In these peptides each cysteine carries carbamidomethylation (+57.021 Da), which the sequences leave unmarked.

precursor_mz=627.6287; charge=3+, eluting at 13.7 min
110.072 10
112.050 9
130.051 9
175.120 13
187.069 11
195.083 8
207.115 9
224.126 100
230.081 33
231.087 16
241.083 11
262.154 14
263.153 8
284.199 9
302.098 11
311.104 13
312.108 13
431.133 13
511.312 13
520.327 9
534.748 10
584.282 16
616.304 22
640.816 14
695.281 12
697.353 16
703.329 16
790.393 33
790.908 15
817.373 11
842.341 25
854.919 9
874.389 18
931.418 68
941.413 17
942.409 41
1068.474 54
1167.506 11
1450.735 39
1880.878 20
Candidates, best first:
#1 DGEEGLLVHGGNSPTNER 99%
Modifications: none; Formula: C76H121N25O31; Theoretical neutral mass: 1879.8660 Da; Mass error: -0.9 ppm; Share of listed intensity explained: 51%; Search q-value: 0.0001; Precursor neutral mass: 1879.864 Da; Residues whose order the peaks leave open: D1-G2, P14-E17
Interpreted peaks: 110.072 -> imm. H | 175.120 -> y1 | 187.069 -> internal GE | 302.098 -> b3 | 431.133 -> b4 | 534.748 -> y10 2+ | 584.282 -> y11 2+ | 616.304 -> y5 | 640.816 -> y12 2+ | 697.353 -> y13 2+ | 703.329 -> y6 | 790.393 -> y15 2+ | 817.373 -> y7 | 854.919 -> y16 2+ | 874.389 -> y8 | 931.418 -> y9 | 1068.474 -> y10 | 1450.735 -> y14 | 1880.878 -> precursor

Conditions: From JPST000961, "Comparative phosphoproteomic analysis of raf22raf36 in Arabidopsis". Sample origin: Arabidopsis thaliana. The study examines how the Raf-like kinases Raf36 and Raf22, which act downstream of SnRK2 kinases, shape abscisic acid (ABA) signalling in Arabidopsis. Phosphoproteomes of wild-type and raf22raf36-1 double mutant plants were compared to find proteins phosphorylated downstream of these kinases. The protease here was trypsin. Which instrument? TripleTOF 5600.